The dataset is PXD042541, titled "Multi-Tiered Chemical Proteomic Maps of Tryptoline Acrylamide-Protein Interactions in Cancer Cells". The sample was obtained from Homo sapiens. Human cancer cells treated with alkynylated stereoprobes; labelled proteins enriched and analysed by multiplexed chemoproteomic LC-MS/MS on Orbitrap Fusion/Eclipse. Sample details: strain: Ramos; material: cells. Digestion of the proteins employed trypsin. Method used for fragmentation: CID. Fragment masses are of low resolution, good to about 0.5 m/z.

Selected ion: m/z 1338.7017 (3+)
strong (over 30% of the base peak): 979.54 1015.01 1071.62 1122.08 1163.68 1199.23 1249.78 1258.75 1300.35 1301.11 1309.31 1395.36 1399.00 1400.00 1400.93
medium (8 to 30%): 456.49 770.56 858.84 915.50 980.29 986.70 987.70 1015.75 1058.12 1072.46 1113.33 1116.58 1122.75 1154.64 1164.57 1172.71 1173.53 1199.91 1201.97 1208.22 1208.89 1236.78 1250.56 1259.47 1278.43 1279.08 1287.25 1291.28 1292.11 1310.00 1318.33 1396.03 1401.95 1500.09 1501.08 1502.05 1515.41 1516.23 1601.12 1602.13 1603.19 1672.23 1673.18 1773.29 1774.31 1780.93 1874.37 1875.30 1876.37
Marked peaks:
y4 456.49
y7 770.56
y9 986.70
y13 1399.00
y14 1500.09
y15 1601.12
y16 1672.23
y17 1773.29
y18 1874.37
y24^2 1279.08
b9 1201.97
b14^2 858.84
b15^2 915.50
b17^2 1015.01
b19^2 1122.08
y9 iso1 987.70
y13 iso1 1400.00
y14 iso1 1501.08
y15 iso1 1602.13
y16 iso1 1673.18
y17 iso1 1774.31
y18 iso1 1875.30
Call: [TMTpro]-RPSSVGELASLGQELQAITTATTPSLDSEGQEPALR (probable)
Modifications: a TMTpro tag on the N-terminus; Elemental formula: C164[13C]7H286N46[15N]2O62; Calculated monoisotopic mass: 4013.0878 Da; Precursor mass error: -1.1 ppm; Explained intensity: 36%; Bond coverage: 14 of 35; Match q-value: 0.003; Observed mass: 4013.083 Da; Residues the ladder does not order: R1-A9, S10-G12, Q13-E14, Q16-A17, P24-D27, S28-E29, G30-E32, P33-R36